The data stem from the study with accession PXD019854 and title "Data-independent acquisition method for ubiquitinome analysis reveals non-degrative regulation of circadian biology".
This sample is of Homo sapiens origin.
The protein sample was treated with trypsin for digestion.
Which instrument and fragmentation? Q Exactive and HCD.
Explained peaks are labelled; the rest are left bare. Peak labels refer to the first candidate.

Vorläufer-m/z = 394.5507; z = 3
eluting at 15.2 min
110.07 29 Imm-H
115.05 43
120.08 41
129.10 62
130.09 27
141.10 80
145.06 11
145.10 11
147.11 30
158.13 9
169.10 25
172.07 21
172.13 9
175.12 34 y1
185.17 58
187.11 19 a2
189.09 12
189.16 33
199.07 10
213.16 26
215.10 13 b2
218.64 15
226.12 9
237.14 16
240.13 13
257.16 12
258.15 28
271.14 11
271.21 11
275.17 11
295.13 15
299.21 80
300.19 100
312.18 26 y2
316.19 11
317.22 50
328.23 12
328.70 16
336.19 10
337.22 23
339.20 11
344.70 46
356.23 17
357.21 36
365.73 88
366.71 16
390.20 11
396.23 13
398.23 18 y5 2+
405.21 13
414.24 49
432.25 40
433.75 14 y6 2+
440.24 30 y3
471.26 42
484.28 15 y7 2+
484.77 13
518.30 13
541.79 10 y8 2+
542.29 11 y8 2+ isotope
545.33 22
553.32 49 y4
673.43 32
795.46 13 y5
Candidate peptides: {"VDTAK(+114.04)LQHR": "confident, 99%"}
Calculated monoisotopic mass: 1180.6313 Da; Error: -0.8 ppm; Matched intensity: 17%; Bonds covered: 8 of 8; From protein: Iron-sulfur cluster co-chaperone protein HscB (HSCB, Q8IWL3); Residues: 85-93; Organism: Homo sapiens; Residues the ladder does not order: none